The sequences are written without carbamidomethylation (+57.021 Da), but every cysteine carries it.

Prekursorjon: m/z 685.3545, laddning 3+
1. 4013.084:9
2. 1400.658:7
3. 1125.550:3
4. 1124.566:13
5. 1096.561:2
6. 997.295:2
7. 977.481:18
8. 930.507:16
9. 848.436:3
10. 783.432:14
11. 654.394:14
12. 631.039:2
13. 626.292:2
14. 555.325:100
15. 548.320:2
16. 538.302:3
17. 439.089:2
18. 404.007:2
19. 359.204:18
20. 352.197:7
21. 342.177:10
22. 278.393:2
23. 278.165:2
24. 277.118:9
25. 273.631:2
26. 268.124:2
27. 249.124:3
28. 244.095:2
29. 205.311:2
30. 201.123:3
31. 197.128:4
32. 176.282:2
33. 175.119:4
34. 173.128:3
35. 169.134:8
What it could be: {"TLHPVWNEFFEVPVPSR": 0.99}
Modifications: none
Error: -0.2 ppm
Matched intensity: 85%
Stretches of unproven order: T1-H3, P4-V5, W6-N7, P13-V14, P15-S16
Peak annotations:
y1: 175.119
y3: 359.204
y5: 555.325
y5^2: 278.165
y6: 654.394
y7: 783.432
y8: 930.507
b3: 352.197
b5: 548.320
b7: 848.436
b8: 977.481
b9: 1124.566
b11: 1400.658
y3-17: 342.177
y5-17: 538.302
b2-18: 197.128
a9: 1096.561
int. NE: 244.095
int. EF-28: 249.124
int. EF: 277.118
int. PVWNE: 626.292

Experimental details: The specimen is from Verticillium dahliae JR2. The study characterises the four velvet proteins of the plant-pathogenic fungus Verticillium dahliae (Vel1, Vel2, Vel3, Vos1) in development, secondary metabolism and tomato infection. For the proteomics part, GFP-tagged velvet proteins were affinity-purified from vegetative mycelium with GFP-Trap beads and compared with free GFP and wild-type controls to find interaction partners. Sample conditions: strain: JR2; material: mycelium; medium: potato dextrose medium; time: 72 h growth; extract: GFP-Trap affinity pull-down. Proteins were cut into peptides with trypsin. The mass spectrometer was Q Exactive HF. Multiply charged fragments may be listed at their singly charged m/z, since the data were charge-deconvoluted.